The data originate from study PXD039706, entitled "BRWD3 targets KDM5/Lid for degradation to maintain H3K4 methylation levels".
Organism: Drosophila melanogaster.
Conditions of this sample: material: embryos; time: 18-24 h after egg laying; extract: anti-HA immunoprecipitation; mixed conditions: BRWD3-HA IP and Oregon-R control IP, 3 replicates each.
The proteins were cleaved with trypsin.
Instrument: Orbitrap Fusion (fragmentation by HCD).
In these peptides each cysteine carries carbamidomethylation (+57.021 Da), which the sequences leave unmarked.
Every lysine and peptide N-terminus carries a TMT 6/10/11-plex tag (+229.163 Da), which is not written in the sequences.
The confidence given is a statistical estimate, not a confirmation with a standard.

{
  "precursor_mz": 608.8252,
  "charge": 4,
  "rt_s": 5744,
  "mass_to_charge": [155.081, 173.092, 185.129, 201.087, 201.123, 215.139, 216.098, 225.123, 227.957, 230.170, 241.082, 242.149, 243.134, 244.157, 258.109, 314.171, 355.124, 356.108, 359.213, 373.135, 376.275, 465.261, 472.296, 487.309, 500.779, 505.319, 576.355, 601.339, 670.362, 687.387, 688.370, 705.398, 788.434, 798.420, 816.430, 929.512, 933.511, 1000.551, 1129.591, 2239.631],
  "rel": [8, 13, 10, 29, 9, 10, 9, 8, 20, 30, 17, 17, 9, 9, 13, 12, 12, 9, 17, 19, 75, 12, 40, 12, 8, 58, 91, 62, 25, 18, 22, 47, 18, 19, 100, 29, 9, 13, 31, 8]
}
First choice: ELESQLAEIQEDLEAEK
Conf.: high
Modifications: only the fixed ones
Elemental formula: C99[13C]8H176N22[15N]2O39
Calculated mass: 2431.2736 Da
Error: -0.8 ppm
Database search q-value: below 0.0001
Stretches of unproven order: I9-E11, D12-L13
Fragment annotation: 376.275 -> y1, 505.319 -> y2, 576.355 -> y3, 705.398 -> y4, 933.511 -> y6, 359.213 -> b1, 472.296 -> b2, 601.339 -> b3, 688.370 -> b4, 816.430 -> b5, 929.512 -> b6, 1000.551 -> b7, 1129.591 -> b8, 487.309 -> y2-H2O, 244.157 -> y2-H2O^2+, 687.387 -> y4-H2O, 670.362 -> b4-H2O, 798.420 -> b5-H2O, 788.434 -> a5, 173.092 -> int(AE-CO), 185.129 -> int(LA), 201.087 -> int(AE), 215.139 -> int(LE-CO), 216.098 -> int(SQ), 225.123 -> int(LE-H2O), 242.149 -> int(QL), 243.134 -> int(LE), 258.109 -> int(QE), 314.171 -> int(LAE), 355.124 -> int(QED-H2O), 373.135 -> int(QED), 230.170 -> tag ion